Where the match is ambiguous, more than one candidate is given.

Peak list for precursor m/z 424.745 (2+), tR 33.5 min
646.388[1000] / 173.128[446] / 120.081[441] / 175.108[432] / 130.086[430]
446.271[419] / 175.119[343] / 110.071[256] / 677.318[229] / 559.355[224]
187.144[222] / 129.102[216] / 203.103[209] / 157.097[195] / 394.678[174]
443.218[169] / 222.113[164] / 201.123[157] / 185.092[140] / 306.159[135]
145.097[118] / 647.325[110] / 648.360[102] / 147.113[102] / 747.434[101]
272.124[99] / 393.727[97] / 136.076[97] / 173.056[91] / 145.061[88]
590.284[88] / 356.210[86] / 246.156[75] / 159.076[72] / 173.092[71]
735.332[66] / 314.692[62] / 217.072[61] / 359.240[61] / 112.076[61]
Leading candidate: TTSLSLAR, 0.99
Monoisotopic mass: 847.4763 Da; Intensity explained: 49%; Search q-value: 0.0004; Protein match: WD40 repeat-containing protein (A0A0F7SGN0); Protein positions: 82-89; Measured neutral mass: 847.475 Da
Assigned peaks:
- y1, 175.119
- y2, 246.156
- y3, 359.240
- y4, 446.271
- y5, 559.355
- y6, 646.388
- y7, 747.434
- b2, 203.103
- y6-H2O 2+, 314.692
- b2-H2O, 185.092
- b3-H2O, 272.124
- a2, 175.108
- internal SL-CO, 173.128
- internal SL, 201.123

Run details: Organism: Phaffia rhodozyma. Recorded for this sample: strain: CBS 6938; genotype: wild type; material: cells; time: 12 h culture; extract: K-ε-GG ubiquitin remnant peptide enrichment. The peptides result from digestion with trypsin. Peptides were fragmented with HCD and the spectra were recorded on Q Exactive HF-X.